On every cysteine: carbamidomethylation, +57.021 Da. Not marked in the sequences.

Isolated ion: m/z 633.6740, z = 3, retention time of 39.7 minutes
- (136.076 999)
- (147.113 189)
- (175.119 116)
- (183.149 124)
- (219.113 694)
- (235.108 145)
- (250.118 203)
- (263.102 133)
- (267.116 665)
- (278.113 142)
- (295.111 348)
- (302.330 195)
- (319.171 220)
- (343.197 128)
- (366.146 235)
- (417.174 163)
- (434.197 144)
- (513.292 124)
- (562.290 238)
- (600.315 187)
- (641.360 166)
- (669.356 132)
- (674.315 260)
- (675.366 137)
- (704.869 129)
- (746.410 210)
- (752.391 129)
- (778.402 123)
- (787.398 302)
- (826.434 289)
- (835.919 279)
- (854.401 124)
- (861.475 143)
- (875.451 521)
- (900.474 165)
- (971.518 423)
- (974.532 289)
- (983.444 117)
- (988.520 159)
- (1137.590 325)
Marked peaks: {"136.08": "imm. Y", "175.12": "y1", "219.11": "int FA", "235.11": "int DF-CO", "263.10": "int DF", "319.17": "y3", "343.20": "b3", "417.17": "y4-NH3", "434.20": "y4", "562.29": "y5", "600.32": "y16 3+", "669.36": "y12 2+", "675.37": "y6", "704.87": "y13 2+", "746.41": "y7", "778.40": "y14 2+", "835.92": "y15 2+", "875.45": "y8", "974.53": "y9", "1137.59": "y10"}
Matches:
  VKDFATVYVEAIKDSGR isolated at M+1 [high]
Formula: C85H136N22O27
Intensity explained: 54%
Backbone bonds with an ion: 14 of 16

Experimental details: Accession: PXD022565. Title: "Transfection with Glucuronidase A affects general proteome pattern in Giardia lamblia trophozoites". Species: Giardia duodenalis assemblage B. Sample conditions: strain: WBC6; material: trophozoites; genotype: wild type (untransfected); medium: modified TYI-S-33. Enzyme used for proteolysis: trypsin. Mass spectrometer: Q Exactive HF. Fragmentation method: HCD.